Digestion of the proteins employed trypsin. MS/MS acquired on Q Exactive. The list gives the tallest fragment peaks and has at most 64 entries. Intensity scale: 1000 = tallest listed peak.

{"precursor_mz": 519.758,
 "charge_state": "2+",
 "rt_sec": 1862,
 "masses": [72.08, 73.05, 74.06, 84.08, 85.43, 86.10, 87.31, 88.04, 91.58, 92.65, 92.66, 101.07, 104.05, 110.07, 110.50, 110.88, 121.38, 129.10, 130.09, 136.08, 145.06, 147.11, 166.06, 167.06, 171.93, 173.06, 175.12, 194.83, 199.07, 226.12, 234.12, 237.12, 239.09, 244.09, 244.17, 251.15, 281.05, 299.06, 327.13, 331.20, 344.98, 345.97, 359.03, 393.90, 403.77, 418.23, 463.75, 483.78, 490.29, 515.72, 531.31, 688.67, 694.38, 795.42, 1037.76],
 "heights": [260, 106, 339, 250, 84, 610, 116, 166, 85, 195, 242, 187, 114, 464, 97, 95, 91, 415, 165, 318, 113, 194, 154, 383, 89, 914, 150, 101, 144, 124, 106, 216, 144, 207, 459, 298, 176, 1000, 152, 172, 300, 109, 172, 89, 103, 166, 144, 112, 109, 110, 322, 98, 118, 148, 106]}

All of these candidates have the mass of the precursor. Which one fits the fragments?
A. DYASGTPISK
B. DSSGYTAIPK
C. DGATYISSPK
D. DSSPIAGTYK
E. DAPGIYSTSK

(C)
The matched b and y ions number 1 for A, 2 for B, 9 for C, 1 for D and 1 for E.

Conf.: 0.99
Marked peaks:
| m/z | ion |
|---|---|
| 74.06 | immonium T |
| 84.08 | immonium K-17 |
| 86.10 | immonium L/I |
| 88.04 | a1 |
| 129.10 | y1-18 |
| 130.09 | y1-17 |
| 136.08 | immonium Y |
| 145.06 | a2 |
| 147.11 | y1 |
| 173.06 | b2 |
| 244.09 | b3 |
| 244.17 | y2 |
| 327.13 | b4-18 |
| 331.20 | y3 |
| 418.23 | y4 |
| 531.31 | y5 |
| 694.38 | y6 |
| 795.42 | y7 |